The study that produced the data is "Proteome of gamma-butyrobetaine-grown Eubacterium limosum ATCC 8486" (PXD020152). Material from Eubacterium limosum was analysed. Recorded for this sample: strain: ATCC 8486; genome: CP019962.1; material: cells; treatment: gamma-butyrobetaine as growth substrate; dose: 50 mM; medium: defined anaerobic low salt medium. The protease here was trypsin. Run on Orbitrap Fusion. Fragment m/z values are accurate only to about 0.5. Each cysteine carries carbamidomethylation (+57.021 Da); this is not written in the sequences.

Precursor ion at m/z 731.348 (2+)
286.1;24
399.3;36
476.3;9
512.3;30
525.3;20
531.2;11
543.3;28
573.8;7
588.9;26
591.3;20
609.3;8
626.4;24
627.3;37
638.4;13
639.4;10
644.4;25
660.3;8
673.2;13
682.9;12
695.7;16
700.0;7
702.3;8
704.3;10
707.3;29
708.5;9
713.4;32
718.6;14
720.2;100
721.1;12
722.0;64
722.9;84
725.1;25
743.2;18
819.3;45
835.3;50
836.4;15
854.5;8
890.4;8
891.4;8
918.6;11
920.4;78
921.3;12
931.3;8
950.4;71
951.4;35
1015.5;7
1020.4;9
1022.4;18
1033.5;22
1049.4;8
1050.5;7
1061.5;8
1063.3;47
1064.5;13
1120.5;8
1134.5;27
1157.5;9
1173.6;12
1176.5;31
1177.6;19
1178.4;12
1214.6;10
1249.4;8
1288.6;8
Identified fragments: 286.1 = b3, 399.3 = b4, 512.3 = b5, 588.9 = y10++, 609.3 = b6-H2O, 627.3 = b6, 638.4 = y11++, 722.0 = precursor-H2O++, 835.3 = y7, 836.4 = y7 iso1, 950.4 = y8, 951.4 = y8 iso1, 1063.3 = y9, 1064.5 = y9 iso1, 1176.5 = y10, 1177.6 = y10 iso1
Ranking:
1) DAVIIDPGFEDDR - strong, 90%
Mods: none; Elemental formula: C63H96N16O24; Explained intensity: 37%; Cleavages seen: 5 of 12; Observed mass: 1460.681 Da; Stretches of unproven order: D1-A2, P7-R13